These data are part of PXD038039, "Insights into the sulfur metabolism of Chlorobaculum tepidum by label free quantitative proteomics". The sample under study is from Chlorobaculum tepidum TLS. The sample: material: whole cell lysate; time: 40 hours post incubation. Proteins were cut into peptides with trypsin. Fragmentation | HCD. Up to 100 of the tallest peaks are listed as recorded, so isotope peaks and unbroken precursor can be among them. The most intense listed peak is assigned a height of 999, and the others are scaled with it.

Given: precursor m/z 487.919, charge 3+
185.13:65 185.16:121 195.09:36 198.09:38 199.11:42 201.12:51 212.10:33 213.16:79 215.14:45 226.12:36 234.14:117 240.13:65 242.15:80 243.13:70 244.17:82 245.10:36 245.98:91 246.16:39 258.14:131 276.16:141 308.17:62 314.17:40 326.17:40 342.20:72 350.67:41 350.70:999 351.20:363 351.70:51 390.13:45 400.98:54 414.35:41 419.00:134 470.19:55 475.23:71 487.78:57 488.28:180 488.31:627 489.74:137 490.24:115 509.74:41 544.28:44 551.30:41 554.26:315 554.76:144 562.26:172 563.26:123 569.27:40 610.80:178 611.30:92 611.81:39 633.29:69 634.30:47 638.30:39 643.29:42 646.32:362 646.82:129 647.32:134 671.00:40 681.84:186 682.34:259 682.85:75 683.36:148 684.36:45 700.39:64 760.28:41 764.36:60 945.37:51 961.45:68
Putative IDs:
1. VAAIEYDPNRSAR, probability 0.99
Modifications: none; Chemical formula: C62H100N20O21; Theoretical neutral mass: 1460.7372 Da; Matched intensity: 56%; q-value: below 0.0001; From protein: Large ribosomal subunit protein uL2 (rplB, Q8KAH5); Organism: Chlorobaculum tepidum; Order not fixed by the main ion series: Y6-D7, P8-S11, A12-R13
Peak identities: {"350.70": "y6++", "351.20": "y6++ M+1", "646.32": "y11++", "554.26": "y9++", "682.34": "y12++ M+1", "681.84": "y12++", "610.80": "y10++", "683.36": "y6-NH3", "554.76": "y9++ M+1", "489.74": "y8++", "647.32": "y11++ M+2", "646.82": "y11++ M+1", "490.24": "y8++ M+1", "611.30": "y10++ M+1", "242.15": "b3", "682.85": "y12++ M+2", "243.13": "IE internal", "961.45": "y8-NH3", "185.13": "AI internal", "700.39": "y6", "351.70": "y6++ M+2", "215.14": "IE-CO internal", "684.36": "y6-NH3 M+1", "314.17": "AIE internal", "611.81": "y10++ M+2", "246.16": "y2", "212.10": "PN internal"}
Probable second peptide in the scan: LGHM[Oxidation]IQMASGNER, 3+, precursor 487.23. Ions: b3 308.17, y4 475.23, y5 562.26, y6 633.29